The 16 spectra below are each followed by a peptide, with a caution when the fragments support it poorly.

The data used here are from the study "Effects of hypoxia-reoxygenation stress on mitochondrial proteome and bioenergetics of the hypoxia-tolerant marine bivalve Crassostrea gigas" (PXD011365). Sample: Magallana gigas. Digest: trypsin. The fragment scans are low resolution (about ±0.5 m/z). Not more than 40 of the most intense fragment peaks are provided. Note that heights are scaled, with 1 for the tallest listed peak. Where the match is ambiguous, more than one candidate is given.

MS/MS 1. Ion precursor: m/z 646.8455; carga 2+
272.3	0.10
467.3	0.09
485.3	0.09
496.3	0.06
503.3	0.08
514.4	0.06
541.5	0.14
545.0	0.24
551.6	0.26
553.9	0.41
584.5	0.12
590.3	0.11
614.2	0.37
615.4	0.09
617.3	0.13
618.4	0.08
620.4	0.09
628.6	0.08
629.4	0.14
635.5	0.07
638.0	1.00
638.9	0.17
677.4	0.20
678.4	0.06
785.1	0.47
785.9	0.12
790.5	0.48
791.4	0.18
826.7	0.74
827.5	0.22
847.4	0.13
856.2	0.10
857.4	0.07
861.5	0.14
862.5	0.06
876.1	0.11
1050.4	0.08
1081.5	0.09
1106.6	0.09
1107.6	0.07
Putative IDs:
  SVSGTAPIQAFSK - highly likely
Modified residues: none
Stretches of unproven order: S1-V2, S3-T5, P7-K13
Peaks accounted for:
ion	m/z
prec-H2O²⁺	638.0
y7	790.5
y11²⁺	553.9
y11-H2O²⁺	545.0
y7 M+1	791.4
y8	861.5
y11	1106.6
b6-H2O	485.3
b6	503.3
y11 M+1	1107.6
y8 M+1	862.5

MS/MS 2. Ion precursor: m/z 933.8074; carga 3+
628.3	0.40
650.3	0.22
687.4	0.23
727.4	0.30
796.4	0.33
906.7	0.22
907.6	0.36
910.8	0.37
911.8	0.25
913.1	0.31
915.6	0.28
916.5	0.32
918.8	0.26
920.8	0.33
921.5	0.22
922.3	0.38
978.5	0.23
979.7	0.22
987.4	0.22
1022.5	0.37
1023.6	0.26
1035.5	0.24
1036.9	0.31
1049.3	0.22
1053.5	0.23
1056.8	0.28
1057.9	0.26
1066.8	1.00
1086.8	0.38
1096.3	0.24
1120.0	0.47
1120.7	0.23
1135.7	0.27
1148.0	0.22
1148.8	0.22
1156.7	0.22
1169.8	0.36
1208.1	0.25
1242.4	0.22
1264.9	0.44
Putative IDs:
  GTSATSYPTLAPVLDALEDAVVNQNPR - about even
Peaks accounted for:
ion	m/z
y20²⁺	1066.8
b25²⁺	1264.9
y5	628.3
b22²⁺	1086.8
y17²⁺	910.8
b21²⁺	1036.9
y6	727.4
b24²⁺	1208.1
b20-H2O²⁺	978.5
y21²⁺	1148.0
b7-H2O	650.3
b20²⁺	987.4
y23²⁺	1242.4

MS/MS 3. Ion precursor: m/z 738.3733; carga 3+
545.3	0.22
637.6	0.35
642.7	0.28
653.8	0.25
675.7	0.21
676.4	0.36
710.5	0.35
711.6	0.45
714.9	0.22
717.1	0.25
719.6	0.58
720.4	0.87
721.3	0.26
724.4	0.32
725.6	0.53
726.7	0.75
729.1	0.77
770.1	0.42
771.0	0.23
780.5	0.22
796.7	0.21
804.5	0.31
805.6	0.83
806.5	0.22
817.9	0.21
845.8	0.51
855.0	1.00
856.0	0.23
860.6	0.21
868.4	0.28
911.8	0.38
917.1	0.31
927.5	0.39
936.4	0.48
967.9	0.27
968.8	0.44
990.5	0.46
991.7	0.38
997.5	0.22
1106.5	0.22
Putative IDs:
  DLLYGPTFTVDPTDVTMISK - highly likely
Modified residues: none
Stretches of unproven order: D1-L3, G5-F8, T9-V10, D11-T16, M17-K20
Peaks accounted for:
ion	m/z
y16²⁺	855.0
y17²⁺	936.4
b18²⁺ or b9-H2O	990.5
b16²⁺	868.4
y12²⁺	653.8
y10	1106.5

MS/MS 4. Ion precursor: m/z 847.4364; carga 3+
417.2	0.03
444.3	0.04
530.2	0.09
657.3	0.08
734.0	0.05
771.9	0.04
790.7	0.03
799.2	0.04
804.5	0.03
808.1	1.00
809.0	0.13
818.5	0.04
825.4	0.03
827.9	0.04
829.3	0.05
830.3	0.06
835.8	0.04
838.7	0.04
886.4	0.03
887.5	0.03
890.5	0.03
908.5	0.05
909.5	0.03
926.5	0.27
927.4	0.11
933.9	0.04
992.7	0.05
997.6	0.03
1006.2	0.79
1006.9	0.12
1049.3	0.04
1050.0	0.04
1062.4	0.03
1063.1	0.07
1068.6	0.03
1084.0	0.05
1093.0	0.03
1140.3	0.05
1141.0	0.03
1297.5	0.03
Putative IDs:
  SSIEIPEGIPEGESC[Carbamidomethyl]IWVISLPK - about even
Peaks accounted for:
ion	m/z
y14²⁺	808.1
y18²⁺	1006.2
b9	926.5
b9 M+1	927.4
b5	530.2
b18²⁺	992.7
b9-H2O	908.5
y4	444.3
y7-NH3	825.4
b9-H2O M+1	909.5
b4	417.2

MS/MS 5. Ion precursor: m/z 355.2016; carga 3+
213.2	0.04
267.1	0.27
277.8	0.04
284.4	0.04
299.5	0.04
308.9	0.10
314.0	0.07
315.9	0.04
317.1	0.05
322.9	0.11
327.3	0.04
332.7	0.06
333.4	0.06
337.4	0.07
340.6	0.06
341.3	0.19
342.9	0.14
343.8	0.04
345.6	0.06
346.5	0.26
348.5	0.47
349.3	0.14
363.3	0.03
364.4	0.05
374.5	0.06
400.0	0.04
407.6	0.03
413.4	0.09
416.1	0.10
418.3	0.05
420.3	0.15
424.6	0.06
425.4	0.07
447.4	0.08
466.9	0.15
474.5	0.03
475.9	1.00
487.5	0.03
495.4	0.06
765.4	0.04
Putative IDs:
  IGKPTFGSTR - almost certain
Modified residues: none
Protein match: Protocadherin Fat 4 (CGI_10011029, K1QB61)
Taxon: Magallana gigas
Stretches of unproven order: P4-T5, S8-R10
Peaks accounted for:
ion	m/z
y9²⁺	475.9
y9-H2O²⁺	466.9
y4	420.3
b6²⁺	322.9
y8²⁺	447.4
y7	765.4
y5²⁺	284.4
y3	363.3

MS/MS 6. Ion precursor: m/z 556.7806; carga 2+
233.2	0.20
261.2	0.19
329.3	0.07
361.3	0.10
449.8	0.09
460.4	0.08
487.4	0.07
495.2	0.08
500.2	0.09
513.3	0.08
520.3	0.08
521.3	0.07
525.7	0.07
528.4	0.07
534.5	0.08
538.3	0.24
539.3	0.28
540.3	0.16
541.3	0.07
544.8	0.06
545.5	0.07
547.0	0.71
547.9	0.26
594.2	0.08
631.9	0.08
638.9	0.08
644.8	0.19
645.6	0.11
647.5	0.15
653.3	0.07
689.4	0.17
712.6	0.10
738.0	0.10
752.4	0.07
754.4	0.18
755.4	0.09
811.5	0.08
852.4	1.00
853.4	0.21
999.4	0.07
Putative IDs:
  IFYNDVWR - almost certain
Modified residues: none
Protein match: Serine/threonine-protein phosphatase BSU1 (CGI_10003368, K1QZV6)
Taxon: Magallana gigas
Stretches of unproven order: W7-R8
Peaks accounted for:
ion	m/z
y6	852.4
b4	538.3
y6 M+1	853.4
a2	233.2
b2	261.2
y5	689.4
y2	361.3
y3	460.4
b4-H2O	520.3
y7	999.4
b5	653.3
b6	752.4

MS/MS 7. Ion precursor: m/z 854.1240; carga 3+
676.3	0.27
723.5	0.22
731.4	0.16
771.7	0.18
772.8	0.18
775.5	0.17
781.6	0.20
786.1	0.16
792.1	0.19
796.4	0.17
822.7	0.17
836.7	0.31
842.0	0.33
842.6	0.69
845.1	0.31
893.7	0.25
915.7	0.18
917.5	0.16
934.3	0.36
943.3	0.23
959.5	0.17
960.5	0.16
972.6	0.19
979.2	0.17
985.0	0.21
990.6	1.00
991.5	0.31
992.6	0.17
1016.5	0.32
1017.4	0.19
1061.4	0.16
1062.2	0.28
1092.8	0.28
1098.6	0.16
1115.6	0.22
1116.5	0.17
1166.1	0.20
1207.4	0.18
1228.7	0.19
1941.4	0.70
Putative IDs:
  ISFGPQTWVVLNDINTVVEAMVK - highly likely
Modified residues: none
Protein match: Steroid 21-hydroxylase (CYP356A1, A6YRK7)
Taxon: Magallana gigas
Stretches of unproven order: I1-T7, N12-I14, V18-A20, M21-K23
Peaks accounted for:
ion	m/z
y9	990.6
b15²⁺	842.6
b17-H2O²⁺	934.3
b9	1016.5
y9 M+1	991.5
b20²⁺	1092.8
y6	676.3
b16²⁺	893.7
b17²⁺	943.3
y13²⁺	723.5
b10	1115.6
b9 M+1	1017.4
b11	1228.7
y16²⁺	915.7
y7	775.5
y15²⁺	822.7
b10 M+1	1116.5
b8	917.5
b14²⁺	786.1
b7	731.4

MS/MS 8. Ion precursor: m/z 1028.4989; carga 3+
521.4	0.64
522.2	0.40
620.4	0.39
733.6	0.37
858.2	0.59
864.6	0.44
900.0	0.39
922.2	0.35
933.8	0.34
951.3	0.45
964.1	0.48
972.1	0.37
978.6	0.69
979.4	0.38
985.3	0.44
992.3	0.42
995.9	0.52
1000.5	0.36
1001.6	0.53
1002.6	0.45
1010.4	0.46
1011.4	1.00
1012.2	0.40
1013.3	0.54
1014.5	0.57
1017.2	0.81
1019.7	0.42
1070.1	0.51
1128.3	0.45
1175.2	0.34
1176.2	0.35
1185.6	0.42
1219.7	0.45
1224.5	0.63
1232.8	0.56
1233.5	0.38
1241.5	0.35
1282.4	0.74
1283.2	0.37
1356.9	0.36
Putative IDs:
  FYDTDQDGWIQIGYEQFLMLVFNLK - highly likely
Modified residues: none
Stretches of unproven order: F1-W9, I12-L18, F22-K25
Peaks accounted for:
ion	m/z
b21²⁺	1282.4
y16²⁺	978.6
y4	521.4
y14²⁺	858.2
b20²⁺	1232.8
b9	1128.3
y7	864.6
y5	620.4
y6	733.6
y15²⁺	922.2
b10	1241.5
b19²⁺	1176.2

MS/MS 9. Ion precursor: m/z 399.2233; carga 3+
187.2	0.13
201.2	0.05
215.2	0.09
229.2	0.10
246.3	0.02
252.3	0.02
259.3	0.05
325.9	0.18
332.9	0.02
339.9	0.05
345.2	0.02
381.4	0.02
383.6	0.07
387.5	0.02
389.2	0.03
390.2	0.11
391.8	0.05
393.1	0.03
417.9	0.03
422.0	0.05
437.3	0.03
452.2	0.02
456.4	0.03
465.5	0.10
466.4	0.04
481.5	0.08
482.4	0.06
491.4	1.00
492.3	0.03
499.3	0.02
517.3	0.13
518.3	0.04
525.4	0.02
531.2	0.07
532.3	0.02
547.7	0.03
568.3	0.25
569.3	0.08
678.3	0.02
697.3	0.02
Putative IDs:
  TLFTSEEKLK - almost certain
Modified residues: none
Stretches of unproven order: T1-L2, T4-E6, E7-L9
Peaks accounted for:
ion	m/z
y8²⁺	491.4
a2	187.2
y4	517.3
b2	215.2
y4 M+1	518.3
y7²⁺	417.9
b9²⁺	525.4

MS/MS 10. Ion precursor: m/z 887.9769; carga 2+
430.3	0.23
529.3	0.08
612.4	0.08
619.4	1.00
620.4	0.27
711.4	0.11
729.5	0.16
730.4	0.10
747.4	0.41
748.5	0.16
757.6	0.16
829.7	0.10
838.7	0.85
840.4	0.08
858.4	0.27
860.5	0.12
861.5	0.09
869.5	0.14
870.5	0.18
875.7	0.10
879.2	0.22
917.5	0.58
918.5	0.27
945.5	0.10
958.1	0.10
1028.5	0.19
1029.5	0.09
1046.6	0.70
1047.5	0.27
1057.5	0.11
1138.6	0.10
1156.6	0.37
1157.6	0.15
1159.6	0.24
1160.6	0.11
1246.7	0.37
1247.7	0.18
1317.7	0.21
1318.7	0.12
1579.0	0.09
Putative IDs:
  VPGGFASIEGLQPIFSR - almost certain
Modified residues: none
Stretches of unproven order: G3-F5, P13-R17
Peaks accounted for:
ion	m/z
y5	619.4
y16²⁺	838.7
y9	1046.6
y8	917.5
y6	747.4
b12	1156.6
y11	1246.7
y5 M+1	620.4
y8 M+1	918.5
b9	858.4
y9 M+1	1047.5
y10	1159.6
a5	430.3
prec-H2O²⁺	879.2
y12	1317.7
b11	1028.5
y11 M+1	1247.7
y6 M+1	748.5
b8	729.5
b12 M+1	1157.6
y7	860.5
y12 M+1	1318.7
y10 M+1	1160.6
b8-H2O	711.4
b12-H2O	1138.6
y15	1579.0
b11 M+1	1029.5
b6	529.3
b9-H2O	840.4

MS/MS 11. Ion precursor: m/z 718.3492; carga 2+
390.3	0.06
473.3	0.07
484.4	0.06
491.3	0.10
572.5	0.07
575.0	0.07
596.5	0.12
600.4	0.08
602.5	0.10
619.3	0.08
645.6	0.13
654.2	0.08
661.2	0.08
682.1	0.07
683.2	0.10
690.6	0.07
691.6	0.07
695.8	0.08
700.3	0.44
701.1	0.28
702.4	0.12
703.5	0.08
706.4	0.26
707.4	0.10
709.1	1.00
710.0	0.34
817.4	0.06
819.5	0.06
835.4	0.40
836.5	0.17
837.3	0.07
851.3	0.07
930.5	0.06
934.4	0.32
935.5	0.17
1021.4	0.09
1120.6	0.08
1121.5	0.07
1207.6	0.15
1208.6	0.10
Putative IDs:
  ITSLSDVSNEDQK - highly likely
Modified residues: none
Stretches of unproven order: I1-L4, V7-E10, D11-K13
Peaks accounted for:
ion	m/z
prec-H2O²⁺	709.1
y8	934.4
y8 M+1	935.5
y6-H2O	702.4
y11-H2O²⁺	602.5
y9	1021.4
b5-H2O	484.4
y3	390.3
y7	819.5

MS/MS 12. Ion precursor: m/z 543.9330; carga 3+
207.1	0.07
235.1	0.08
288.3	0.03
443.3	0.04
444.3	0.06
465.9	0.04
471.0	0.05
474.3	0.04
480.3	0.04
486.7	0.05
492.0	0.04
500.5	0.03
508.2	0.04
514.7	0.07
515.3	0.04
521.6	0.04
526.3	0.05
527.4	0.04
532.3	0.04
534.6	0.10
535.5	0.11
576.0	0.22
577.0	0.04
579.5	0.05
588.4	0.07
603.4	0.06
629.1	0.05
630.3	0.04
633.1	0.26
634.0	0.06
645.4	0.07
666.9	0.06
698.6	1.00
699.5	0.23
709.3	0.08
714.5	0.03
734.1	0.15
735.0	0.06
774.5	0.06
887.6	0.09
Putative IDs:
  YAMNPAHWAALAGEK - almost certain
Modified residues: none
Stretches of unproven order: P5-A6, H7-A9, A10-K15
Peaks accounted for:
ion	m/z
y13²⁺	698.6
y12²⁺	633.1
y11²⁺	576.0
y14²⁺	734.1
b2	235.1
y6	588.4
a2	207.1
y9²⁺	492.0
b4	480.3

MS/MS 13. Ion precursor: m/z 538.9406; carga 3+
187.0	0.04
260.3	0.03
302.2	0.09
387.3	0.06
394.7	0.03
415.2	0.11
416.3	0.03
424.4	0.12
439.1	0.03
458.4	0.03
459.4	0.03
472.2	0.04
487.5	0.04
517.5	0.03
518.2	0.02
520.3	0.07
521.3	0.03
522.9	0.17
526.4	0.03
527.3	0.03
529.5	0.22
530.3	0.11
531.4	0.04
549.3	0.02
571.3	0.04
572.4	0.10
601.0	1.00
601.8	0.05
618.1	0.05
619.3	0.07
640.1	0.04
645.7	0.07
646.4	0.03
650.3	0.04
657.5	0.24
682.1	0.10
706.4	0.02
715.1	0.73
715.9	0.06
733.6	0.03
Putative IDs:
  DADIGVAEANKDAGIR - almost certain
Modified residues: none
Stretches of unproven order: D1-A2, A7-R16
Peaks accounted for:
ion	m/z
y12²⁺	601.0
y14²⁺	715.1
y13²⁺	657.5
y10²⁺	522.9
b4	415.2
y11²⁺	572.4
b3	302.2
b5	472.2
b2	187.0
b6	571.3

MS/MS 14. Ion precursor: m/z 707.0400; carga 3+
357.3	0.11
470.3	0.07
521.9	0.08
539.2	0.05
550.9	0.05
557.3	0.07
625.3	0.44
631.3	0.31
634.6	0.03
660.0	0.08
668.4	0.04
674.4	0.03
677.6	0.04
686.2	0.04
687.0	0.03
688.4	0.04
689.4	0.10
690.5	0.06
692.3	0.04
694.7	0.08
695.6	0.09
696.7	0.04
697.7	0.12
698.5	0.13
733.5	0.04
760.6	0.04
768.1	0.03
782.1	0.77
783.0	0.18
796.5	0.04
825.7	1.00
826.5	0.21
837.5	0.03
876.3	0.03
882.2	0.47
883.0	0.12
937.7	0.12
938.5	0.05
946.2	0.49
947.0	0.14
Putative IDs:
  VEQISPFPYDLVRDEIAK - highly likely
Modified residues: none
Stretches of unproven order: V1-E2, P8-K18
Peaks accounted for:
ion	m/z
y14²⁺	825.7
y13²⁺	782.1
y16²⁺	946.2
y15²⁺	882.2
y16³⁺	631.3
b3	357.3
y11²⁺	660.0
b4	470.3
y12²⁺	733.5

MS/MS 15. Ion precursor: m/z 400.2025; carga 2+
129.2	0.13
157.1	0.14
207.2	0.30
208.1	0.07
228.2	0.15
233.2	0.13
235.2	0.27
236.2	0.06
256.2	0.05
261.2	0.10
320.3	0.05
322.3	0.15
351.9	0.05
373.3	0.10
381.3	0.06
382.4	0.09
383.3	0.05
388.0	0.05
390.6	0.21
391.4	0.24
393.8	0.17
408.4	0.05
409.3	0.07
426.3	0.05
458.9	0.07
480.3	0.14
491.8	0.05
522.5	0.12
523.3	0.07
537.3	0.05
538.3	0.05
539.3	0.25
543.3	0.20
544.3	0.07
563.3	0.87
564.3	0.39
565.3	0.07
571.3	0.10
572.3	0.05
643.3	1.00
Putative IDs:
  GVYAFDK - highly likely
Modified residues: none
Stretches of unproven order: G1-V2, D6-K7
Peaks accounted for:
ion	m/z
y5	643.3
y5²⁺	322.3
b2	157.1
y4	480.3
a2 or y1-H2O	129.2
b4-H2O	373.3
y3	409.3
b3	320.3
b5	538.3

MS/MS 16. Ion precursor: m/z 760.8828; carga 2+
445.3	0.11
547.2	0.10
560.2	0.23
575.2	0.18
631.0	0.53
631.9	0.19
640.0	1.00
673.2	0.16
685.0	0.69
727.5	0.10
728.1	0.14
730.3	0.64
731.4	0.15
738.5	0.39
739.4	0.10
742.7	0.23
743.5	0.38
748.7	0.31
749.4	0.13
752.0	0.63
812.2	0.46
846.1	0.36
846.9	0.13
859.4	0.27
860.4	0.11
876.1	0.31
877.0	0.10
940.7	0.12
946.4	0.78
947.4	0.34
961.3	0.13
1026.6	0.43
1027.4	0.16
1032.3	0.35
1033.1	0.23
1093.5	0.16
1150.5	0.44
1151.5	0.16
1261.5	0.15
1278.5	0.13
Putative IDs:
  LEQGFSEGLDNALK - almost certain
Modified residues: none
Stretches of unproven order: L1-E2, N11-A12, L13-K14
Peaks accounted for:
ion	m/z
y12²⁺	640.0
y9	946.4
y7	730.3
prec-H2O²⁺	752.0
y11	1150.5
y9 M+1	947.4
y8	859.4
y5	560.2
b5	575.2
y11 M+1	1151.5
y10	1093.5
y6	673.2
y7 M+1	731.4
b12	1261.5
b9	961.3
y12	1278.5
y4	445.3
y8 M+1	860.4
a5 or y10²⁺	547.2